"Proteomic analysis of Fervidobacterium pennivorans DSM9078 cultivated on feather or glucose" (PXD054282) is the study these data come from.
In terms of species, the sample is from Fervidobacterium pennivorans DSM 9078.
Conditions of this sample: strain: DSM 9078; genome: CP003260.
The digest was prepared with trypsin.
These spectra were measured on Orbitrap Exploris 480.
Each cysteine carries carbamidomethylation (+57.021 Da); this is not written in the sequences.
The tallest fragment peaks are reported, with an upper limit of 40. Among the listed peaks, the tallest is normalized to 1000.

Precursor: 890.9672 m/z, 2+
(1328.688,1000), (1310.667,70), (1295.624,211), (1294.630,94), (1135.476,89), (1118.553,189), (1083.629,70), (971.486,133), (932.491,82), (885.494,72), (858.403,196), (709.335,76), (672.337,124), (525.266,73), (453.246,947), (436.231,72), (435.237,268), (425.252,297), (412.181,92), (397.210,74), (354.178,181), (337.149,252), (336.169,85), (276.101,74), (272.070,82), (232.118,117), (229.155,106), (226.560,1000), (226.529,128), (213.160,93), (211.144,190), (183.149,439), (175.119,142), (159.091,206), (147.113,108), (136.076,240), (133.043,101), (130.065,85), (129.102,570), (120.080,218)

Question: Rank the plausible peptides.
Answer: [Gln->pyro-Glu]-QNKVPIFLGEFGAYSK - 99%

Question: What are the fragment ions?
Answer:
  120.080 imm F
  129.102 y1-18
  136.076 imm Y
  147.113 y1
  183.149 int. PI-28
  211.144 int. PI
  336.169 b3-18
  337.149 b3-17
  354.178 b3
  397.210 y3
  425.252 a4
  435.237 b4-18
  453.246 b4
  525.266 y5
  672.337 y6
  858.403 y8
  971.486 y9
  1118.553 y10
  1328.688 y12